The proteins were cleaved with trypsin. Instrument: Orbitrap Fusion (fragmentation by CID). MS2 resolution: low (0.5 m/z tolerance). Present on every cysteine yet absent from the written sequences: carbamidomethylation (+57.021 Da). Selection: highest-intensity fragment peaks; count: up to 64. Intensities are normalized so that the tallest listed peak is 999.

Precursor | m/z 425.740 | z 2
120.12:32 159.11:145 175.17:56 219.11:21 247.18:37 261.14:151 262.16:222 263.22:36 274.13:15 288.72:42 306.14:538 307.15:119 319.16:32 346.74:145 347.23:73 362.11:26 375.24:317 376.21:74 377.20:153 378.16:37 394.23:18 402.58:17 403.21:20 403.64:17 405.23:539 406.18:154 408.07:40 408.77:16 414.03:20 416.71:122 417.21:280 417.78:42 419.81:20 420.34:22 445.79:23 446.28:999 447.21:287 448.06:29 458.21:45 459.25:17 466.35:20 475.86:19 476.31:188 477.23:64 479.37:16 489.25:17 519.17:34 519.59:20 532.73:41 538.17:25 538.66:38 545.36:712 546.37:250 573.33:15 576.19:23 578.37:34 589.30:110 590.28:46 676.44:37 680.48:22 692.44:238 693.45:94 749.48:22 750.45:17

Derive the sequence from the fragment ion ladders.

With m/z 425.740 and charge 2+, the precursor has a neutral mass of 849.465 Da.

The y series is read from the C-terminus and starts from water plus a proton (19.018):
y1 175.17: +156.15 = R
y2 262.16: +86.99 = S
y3 375.24: +113.08 = L/I
y4 446.28: +71.04 = A
y5 545.36: +99.08 = V
y6 692.44: +147.08 = F
y7 749.48: +57.04 = G
Subtract the last y ion from the whole peptide (MH+): 100.99 = T

Beginning at a proton (1.007), read the b ions from the N-terminus:
b2 159.11: +158.10 = possibly A + S, or G + T (order not shown)
b3 306.14: +147.03 = F
b4 405.23: +99.09 = V
b5 476.31: +71.08 = A
b6 589.30: +112.99 = L/I
b7 676.44: +87.14 = S
From the last b ion up to MH+ less water: 156.02 = R

TGFVAISR matches; calculated mass 849.471 Da. Caveat: nothing in these steps tells L from I.

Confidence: almost certain
Peaks accounted for: F immonium at 120.12; b2 at 159.11; y1 at 175.17; y2 at 262.16; b3 at 306.14; y6^2 at 346.74; y3 at 375.24; y3 M+1 at 376.21; a4 at 377.20; b4 at 405.23; b4 M+1 at 406.18; prec-H2O^2 at 416.71; y4 at 446.28; y4 M+1 at 447.21; b5-H2O at 458.21; b5-H2O M+1 at 459.25; b5 at 476.31; b5 M+1 at 477.23; y5 at 545.36; y5 M+1 at 546.37; b6 at 589.30; b6 M+1 at 590.28; b7 at 676.44; y6 at 692.44; y6 M+1 at 693.45; y7 at 749.48